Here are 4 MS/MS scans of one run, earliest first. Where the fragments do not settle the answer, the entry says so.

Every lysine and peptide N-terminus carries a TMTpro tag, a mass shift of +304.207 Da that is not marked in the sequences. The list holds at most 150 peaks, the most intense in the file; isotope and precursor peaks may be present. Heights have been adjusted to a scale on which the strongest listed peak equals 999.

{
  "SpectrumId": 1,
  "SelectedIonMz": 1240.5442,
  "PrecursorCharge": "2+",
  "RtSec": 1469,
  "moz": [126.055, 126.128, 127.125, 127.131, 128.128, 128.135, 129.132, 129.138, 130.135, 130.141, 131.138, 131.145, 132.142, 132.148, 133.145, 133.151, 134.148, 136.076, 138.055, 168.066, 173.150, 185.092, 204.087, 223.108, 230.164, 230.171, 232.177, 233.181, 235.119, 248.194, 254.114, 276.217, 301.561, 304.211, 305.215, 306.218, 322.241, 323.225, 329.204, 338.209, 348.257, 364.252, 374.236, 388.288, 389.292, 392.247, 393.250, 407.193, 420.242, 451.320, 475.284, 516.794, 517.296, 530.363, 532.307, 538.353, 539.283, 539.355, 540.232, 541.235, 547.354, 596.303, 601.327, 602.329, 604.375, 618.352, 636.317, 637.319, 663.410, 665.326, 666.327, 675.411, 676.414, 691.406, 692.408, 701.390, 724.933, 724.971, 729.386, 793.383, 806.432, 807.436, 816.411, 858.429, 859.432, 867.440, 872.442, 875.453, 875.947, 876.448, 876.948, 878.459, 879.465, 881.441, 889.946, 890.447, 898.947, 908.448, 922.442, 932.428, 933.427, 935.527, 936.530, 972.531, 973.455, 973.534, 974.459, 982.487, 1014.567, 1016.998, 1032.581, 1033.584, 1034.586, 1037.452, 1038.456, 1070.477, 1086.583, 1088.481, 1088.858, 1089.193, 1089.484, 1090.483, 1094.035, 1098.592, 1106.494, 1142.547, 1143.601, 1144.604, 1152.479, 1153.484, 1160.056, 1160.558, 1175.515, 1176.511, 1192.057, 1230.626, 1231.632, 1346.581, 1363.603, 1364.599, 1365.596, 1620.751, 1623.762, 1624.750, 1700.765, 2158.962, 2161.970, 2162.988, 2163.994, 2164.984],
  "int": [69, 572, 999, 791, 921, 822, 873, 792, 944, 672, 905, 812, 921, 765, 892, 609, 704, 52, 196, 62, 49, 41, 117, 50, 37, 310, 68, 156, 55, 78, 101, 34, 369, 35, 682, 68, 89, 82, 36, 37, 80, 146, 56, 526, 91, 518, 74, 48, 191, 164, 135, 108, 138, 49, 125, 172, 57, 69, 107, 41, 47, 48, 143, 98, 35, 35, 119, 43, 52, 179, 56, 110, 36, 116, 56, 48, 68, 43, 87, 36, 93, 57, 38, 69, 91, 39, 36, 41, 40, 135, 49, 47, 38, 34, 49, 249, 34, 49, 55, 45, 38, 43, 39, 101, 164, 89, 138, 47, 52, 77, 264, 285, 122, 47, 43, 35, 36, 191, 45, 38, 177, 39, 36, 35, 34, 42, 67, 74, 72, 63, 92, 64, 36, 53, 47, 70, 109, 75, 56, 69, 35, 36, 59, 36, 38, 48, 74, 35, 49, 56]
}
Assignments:
540.232	y5
972.531	y6
1086.583	y7
1143.601	y8
1230.626	y9
392.247	b1
539.283	b2
596.303	b3
1106.494	b15^2
1700.765	y13-NH3
475.284	b2-CH4SO
532.307	b3-CH4SO
665.326	b4-H3PO4
793.383	b5-H3PO4
1037.452	b7-H3PO4
1152.479	b8-H3PO4
364.252	a1
136.076	imm Y
305.215	intact tag
126.128	reporter
127.125	reporter
127.131	reporter
128.128	reporter
128.135	reporter
129.132	reporter
129.138	reporter
130.135	reporter
130.141	reporter
131.138	reporter
131.145	reporter
132.142	reporter
132.148	reporter
133.145	reporter
133.151	reporter
134.148	reporter
306.218	intact tag+i
393.250	b1+i
541.235	y5+i
666.327	b4-H3PO4+i
973.534	y6+i
1038.456	b7-H3PO4+i
1144.604	y8+i
1153.484	b8-H3PO4+i
Sequences that fit:
#1 SM[+15.9949]GS[+79.9663]QEDDSGNKPSSYS [0.99]
PTMs: oxidation on M2 and phosphorylation on S4 | Theoretical neutral mass: 2479.0707 Da | Share of listed intensity explained: 64% | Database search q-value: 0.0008

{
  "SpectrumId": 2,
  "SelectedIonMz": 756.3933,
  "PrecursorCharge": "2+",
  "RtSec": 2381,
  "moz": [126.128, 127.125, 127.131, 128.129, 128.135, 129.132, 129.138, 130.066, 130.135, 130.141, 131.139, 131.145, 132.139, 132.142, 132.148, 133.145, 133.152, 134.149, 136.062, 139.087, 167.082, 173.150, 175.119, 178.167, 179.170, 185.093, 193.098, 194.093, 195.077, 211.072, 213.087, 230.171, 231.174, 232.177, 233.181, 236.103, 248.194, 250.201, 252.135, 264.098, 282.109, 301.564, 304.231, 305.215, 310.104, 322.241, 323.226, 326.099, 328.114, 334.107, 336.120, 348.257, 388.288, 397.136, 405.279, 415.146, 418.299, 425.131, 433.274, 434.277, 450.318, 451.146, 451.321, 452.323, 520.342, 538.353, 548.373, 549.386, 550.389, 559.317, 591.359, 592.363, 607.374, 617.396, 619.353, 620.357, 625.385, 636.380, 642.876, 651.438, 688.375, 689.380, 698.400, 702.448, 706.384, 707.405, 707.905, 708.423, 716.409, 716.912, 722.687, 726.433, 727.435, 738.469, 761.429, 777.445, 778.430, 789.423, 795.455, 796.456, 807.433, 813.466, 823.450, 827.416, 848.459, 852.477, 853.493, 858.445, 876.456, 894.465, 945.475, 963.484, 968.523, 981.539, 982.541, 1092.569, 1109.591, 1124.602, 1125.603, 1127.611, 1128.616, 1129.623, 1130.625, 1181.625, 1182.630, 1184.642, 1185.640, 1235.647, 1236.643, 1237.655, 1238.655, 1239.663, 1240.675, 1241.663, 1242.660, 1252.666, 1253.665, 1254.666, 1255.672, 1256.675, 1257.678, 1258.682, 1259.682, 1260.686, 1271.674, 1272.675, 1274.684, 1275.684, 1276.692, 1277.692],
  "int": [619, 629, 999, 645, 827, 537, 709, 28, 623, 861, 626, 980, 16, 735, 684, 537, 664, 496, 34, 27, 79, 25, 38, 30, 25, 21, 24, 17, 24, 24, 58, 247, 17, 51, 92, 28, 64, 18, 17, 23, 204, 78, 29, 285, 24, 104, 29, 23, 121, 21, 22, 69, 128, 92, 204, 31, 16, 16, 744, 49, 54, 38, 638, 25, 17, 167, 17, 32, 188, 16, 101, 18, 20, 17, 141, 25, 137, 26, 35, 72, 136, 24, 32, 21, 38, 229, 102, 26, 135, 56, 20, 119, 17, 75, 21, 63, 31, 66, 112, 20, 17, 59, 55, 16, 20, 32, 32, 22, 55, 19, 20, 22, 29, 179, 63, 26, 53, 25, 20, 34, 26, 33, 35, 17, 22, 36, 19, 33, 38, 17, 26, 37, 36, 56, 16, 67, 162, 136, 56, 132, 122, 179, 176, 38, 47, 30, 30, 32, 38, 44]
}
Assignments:
451.321	y1
538.353	y2
625.385	y3
726.433	y4
433.274	b1
619.353	b2
520.342	y2-H2O
607.374	y3-H2O
708.423	y4-H2O
795.455	y5-H3PO4
981.539	y6-H3PO4
688.375	b3-H3PO4
789.423	b4-H3PO4
876.456	b5-H3PO4
963.484	b6-H3PO4
405.279	a1
591.359	a2
707.405	precursor-H3PO4^2
305.215	intact tag
126.128	reporter
127.125	reporter
127.131	reporter
128.129	reporter
128.135	reporter
129.132	reporter
129.138	reporter
130.135	reporter
130.141	reporter
131.139	reporter
131.145	reporter
132.139	reporter
132.142	reporter
132.148	reporter
133.145	reporter
133.152	reporter
134.149	reporter
434.277	b1+i
452.323	y1+i
592.363	a2+i
620.357	b2+i
689.380	b3-H3PO4+i
707.905	precursor-H3PO4^2+i
727.435	y4+i
796.456	y5-H3PO4+i
982.541	y6-H3PO4+i
Sequences that fit:
#1 QWS[+79.9663]TSSK [0.80]
#2 QWST[+79.9663]SSK [0.20]
The site of the modification is ambiguous.

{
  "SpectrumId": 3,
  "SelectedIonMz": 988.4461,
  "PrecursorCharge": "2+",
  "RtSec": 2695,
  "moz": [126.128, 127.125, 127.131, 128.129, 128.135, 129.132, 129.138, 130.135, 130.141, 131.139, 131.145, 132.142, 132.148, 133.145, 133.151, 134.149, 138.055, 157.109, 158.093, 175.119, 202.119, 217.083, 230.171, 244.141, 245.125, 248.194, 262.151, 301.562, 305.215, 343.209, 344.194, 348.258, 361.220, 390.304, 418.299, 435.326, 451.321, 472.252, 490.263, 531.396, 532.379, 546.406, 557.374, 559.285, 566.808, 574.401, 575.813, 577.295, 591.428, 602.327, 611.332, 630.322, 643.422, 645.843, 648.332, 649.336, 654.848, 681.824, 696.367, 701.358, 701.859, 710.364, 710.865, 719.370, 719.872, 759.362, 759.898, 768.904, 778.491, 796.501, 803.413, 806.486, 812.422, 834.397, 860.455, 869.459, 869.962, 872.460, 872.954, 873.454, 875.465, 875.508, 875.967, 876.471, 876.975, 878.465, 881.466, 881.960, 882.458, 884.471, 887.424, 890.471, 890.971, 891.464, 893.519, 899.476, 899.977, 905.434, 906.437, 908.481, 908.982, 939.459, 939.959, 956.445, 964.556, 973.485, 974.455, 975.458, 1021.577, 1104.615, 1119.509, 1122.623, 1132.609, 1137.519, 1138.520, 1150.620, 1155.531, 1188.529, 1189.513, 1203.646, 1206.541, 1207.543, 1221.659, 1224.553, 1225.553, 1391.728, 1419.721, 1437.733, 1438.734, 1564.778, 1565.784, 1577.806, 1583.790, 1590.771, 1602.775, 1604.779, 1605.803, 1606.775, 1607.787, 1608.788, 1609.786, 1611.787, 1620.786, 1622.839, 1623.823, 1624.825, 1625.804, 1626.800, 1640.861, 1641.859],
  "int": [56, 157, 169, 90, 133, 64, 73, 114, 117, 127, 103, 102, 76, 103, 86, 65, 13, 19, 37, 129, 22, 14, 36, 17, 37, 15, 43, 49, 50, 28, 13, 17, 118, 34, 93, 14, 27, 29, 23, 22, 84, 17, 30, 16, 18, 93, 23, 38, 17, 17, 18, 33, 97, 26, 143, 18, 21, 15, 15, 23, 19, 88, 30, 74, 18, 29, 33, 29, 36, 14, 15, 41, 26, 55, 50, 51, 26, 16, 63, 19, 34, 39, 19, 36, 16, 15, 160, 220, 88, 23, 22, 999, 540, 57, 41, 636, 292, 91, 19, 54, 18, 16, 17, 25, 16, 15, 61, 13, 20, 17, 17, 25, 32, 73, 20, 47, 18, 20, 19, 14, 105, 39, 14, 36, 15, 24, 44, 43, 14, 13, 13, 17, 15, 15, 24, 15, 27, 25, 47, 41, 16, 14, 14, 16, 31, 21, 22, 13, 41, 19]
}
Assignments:
175.119	y1
418.299	b1
574.401	b2
157.109	y1-H2O
158.093	y1-NH3
244.141	y2-H3PO4
343.209	y3-H3PO4
472.252	y4-H3PO4
559.285	y5-H3PO4
630.322	y6-H3PO4
759.362	y7-H3PO4
1137.519	y11-H3PO4
557.374	b2-NH3
643.422	b3-H3PO4
806.486	b4-H3PO4
887.424	b4-NH3
893.519	b5-H3PO4
973.485	b5-H2O
974.455	b5-NH3
964.556	b6-H3PO4
1021.577	b7-H3PO4
1150.620	b8-H3PO4
575.813	b8-H3PO4^2
1221.659	b9-H3PO4
611.332	b9-H3PO4^2
654.848	b10-H3PO4^2
1437.733	b11-H3PO4
719.370	b11-H3PO4^2
768.904	b12-H3PO4^2
390.304	a1
546.406	a2
939.459	precursor-H3PO4^2
305.215	intact tag
126.128	reporter
127.125	reporter
127.131	reporter
128.129	reporter
128.135	reporter
129.132	reporter
129.138	reporter
130.135	reporter
130.141	reporter
131.139	reporter
131.145	reporter
132.142	reporter
132.148	reporter
133.145	reporter
133.151	reporter
134.149	reporter
719.872	b11-H3PO4^2+i
939.959	precursor-H3PO4^2+i
975.458	b5-NH3+i
1138.520	y11-H3PO4+i
1438.734	b11-H3PO4+i
Sequences that fit:
#1 LRS[+79.9663]YSAGEASEVS[+79.9663]R [0.75]
#2 LRS[+79.9663]YSAGEAS[+79.9663]EVSR [0.25]
The site of the modification is ambiguous.

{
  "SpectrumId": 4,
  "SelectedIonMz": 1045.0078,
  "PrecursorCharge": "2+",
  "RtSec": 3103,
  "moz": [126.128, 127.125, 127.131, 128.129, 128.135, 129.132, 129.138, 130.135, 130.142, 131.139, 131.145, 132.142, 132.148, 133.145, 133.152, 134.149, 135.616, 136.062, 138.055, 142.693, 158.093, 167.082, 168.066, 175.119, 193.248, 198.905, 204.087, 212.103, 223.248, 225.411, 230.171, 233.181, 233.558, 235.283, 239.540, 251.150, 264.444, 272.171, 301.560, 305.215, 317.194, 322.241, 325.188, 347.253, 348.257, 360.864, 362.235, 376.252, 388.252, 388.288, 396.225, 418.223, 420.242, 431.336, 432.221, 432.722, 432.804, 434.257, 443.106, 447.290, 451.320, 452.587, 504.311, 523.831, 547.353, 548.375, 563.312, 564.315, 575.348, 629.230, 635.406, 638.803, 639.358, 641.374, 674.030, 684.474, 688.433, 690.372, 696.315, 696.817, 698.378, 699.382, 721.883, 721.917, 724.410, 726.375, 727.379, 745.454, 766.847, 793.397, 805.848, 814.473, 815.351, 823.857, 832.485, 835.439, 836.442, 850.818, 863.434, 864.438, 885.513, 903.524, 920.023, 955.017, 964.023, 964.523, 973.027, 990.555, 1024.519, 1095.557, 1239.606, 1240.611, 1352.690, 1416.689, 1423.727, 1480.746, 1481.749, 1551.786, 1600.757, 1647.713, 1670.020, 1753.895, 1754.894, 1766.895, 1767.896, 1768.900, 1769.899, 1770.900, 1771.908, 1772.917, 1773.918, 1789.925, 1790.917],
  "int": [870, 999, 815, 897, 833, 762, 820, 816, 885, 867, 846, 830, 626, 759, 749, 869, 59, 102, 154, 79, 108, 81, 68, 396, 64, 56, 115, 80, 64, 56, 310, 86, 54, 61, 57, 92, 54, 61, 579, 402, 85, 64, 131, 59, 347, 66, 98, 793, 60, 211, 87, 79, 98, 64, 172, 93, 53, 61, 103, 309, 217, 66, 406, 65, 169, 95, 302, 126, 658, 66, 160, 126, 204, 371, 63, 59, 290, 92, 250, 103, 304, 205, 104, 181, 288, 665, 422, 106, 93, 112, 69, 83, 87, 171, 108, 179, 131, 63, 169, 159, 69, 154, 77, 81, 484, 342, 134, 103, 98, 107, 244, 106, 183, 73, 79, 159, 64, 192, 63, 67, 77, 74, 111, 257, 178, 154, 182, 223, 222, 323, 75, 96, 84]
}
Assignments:
175.119	y1
317.194	y3
641.374	y6
376.252	b1
447.290	b2
504.311	b3
575.348	b4
688.433	b5
745.454	b6
832.485	b7
903.524	b8
990.555	b9
158.093	y1-NH3
724.410	y7-CH4SO
1416.689	y15-H3PO4
814.473	b7-H2O
885.513	b8-H2O
348.257	a1
547.353	a4
325.188	internal-PNL
396.225	internal-PNLA
305.215	intact tag
126.128	reporter
127.125	reporter
127.131	reporter
128.129	reporter
128.135	reporter
129.132	reporter
129.138	reporter
130.135	reporter
130.142	reporter
131.139	reporter
131.145	reporter
132.142	reporter
132.148	reporter
133.145	reporter
133.152	reporter
134.149	reporter
Sequences that fit:
#1 AAGALGSASS[+79.9663]GSM[+15.9949]PNLAAR [0.55]
#2 AAGALGSASSGS[+79.9663]M[+15.9949]PNLAAR [0.40]
The site of the modification is ambiguous.

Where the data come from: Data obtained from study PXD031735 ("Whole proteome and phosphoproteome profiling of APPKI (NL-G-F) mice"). Species sampled: Mus musculus. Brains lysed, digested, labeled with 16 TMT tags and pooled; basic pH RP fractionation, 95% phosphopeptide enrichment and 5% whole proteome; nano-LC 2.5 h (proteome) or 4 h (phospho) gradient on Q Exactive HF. Sample details: material: brain. Proteins were proteolysed with trypsin. Mass spectrometer: Q Exactive HF. Fragmentation method: HCD.